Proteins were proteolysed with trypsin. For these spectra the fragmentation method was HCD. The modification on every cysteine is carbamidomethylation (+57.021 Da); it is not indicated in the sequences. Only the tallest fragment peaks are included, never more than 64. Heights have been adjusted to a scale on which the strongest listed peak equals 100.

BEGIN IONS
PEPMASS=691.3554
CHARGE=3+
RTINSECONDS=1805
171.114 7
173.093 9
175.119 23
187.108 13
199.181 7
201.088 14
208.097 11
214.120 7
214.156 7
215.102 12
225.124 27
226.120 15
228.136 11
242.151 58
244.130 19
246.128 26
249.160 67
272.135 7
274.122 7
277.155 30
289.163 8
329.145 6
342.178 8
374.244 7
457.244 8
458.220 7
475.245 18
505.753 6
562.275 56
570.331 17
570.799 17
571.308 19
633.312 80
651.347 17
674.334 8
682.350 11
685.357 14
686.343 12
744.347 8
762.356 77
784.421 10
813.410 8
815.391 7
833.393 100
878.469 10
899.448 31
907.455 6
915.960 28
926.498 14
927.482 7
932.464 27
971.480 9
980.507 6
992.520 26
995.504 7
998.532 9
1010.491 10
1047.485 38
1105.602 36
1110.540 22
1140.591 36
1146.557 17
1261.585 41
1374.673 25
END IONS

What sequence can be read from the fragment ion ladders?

Precursor: m/z 691.3554; charge: 3+; neutral mass: 2071.044 Da.

y series, read from the C-terminus, starting from water plus a proton (19.018):
y1 175.119: +156.101 = R
y2 289.163: +114.044 = N
y3 475.245: +186.082 = W
y4 562.275: +87.030 = S
y5 633.312: +71.037 = A
y6 762.356: +129.044 = E
y7 833.393: +71.037 = A
y8 932.464: +99.071 = V
y9 1047.485: +115.021 = D
y10 1146.557: +99.072 = V
y11 1261.585: +115.028 = D
y12 1374.673: +113.088 = L/I
From: last y ion; to: whole peptide (MH+); difference: 697.38 = a gap that this step does not resolve

Stepping through the b ions from the N-terminus, beginning from a proton (1.007):
b2 242.151: +241.144 = maybe L/I + Q; order not shown
b 926.498: +684.347 = a gap that this step does not resolve
b 1140.591: +214.093 = maybe D + V; order not shown

b 242.151 plus y 1374.673 differs from the neutral mass plus two protons by 456.23 = a gap that this step does not resolve

From these steps alone: <241.144><456.23>LDVDVAEASWNR. I and L are not distinguished.

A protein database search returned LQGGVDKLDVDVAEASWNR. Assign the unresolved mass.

LQ accounts for the 241.144 gap (calc. 241.143).
GGVDK accounts for the 456.23 gap (calc. 456.233).
The whole peptide comes to 2071.033 Da, against 2071.044 measured.

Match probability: 99%
Assigned peaks: y(1) = 175.119, y(2) = 289.163, y(3) = 475.245, y(4) = 562.275, y(5) = 633.312, y(6) = 762.356, y(7) = 833.393, y(8) = 932.464, y(9) = 1047.485, y(10) = 1146.557, y(11) = 1261.585, y(12) = 1374.673, y(17)²⁺ = 915.960, b(2) = 242.151, b(9) = 926.498, b(11) = 1140.591, b(11)²⁺ = 570.799, y(2)-NH3 = 272.135, y(3)-NH3 = 458.220, y(6)-H2O = 744.347, y(18)-NH3²⁺ = 971.480, b(2)-NH3 = 225.124, a(2) = 214.156, p-H2O³⁺ = 685.357, internal VA = 171.114, internal AE-CO = 173.093, internal VD-CO = 187.108, internal AE = 201.088, internal GGV = 214.120, internal VD = 215.102, internal DK = 244.130, internal SW = 274.122, internal GGVD = 329.145, internal QGGV = 342.178